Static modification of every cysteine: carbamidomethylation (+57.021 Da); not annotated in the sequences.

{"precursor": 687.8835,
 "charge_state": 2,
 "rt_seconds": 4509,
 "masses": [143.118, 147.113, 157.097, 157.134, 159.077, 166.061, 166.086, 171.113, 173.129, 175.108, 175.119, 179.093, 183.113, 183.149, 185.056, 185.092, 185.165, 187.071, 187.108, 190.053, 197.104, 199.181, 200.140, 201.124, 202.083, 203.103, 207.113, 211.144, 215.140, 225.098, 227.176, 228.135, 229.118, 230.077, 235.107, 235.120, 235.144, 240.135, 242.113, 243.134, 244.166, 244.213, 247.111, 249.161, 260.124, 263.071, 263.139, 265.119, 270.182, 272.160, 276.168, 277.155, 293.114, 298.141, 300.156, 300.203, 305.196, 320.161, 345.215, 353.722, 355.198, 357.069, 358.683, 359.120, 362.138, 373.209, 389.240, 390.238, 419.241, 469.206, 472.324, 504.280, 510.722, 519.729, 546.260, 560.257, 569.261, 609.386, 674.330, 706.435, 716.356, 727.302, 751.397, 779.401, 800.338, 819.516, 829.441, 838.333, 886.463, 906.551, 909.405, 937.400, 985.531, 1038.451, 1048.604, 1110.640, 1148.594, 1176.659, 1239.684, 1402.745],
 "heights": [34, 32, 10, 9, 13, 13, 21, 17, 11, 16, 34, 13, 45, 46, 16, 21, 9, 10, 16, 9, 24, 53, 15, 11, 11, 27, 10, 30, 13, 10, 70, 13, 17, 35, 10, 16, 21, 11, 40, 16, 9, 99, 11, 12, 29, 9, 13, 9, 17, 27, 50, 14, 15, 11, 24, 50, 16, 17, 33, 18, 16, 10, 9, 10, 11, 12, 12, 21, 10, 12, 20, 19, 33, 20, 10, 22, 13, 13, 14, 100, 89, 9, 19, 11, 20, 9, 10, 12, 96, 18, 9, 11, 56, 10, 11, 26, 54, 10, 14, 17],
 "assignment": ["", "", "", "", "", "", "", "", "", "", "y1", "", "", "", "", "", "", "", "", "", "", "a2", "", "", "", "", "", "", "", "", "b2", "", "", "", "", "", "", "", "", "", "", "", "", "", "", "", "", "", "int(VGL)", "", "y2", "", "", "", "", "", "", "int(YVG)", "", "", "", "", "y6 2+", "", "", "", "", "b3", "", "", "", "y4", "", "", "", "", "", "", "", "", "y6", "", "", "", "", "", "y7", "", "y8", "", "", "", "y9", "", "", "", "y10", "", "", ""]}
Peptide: ILYVGLPDLDTR
How sure: firm
Modified residues: none | Source protein: AAA family ATPase, putative (EHI_069210, C4LWK9) | Protein positions: 500-511 | Species: Entamoeba histolytica

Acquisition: The biological source of the sample is Entamoeba histolytica HM-1:IMSS. Enzymatic digestion was performed using trypsin. Acquisition was done on Orbitrap Fusion Lumos.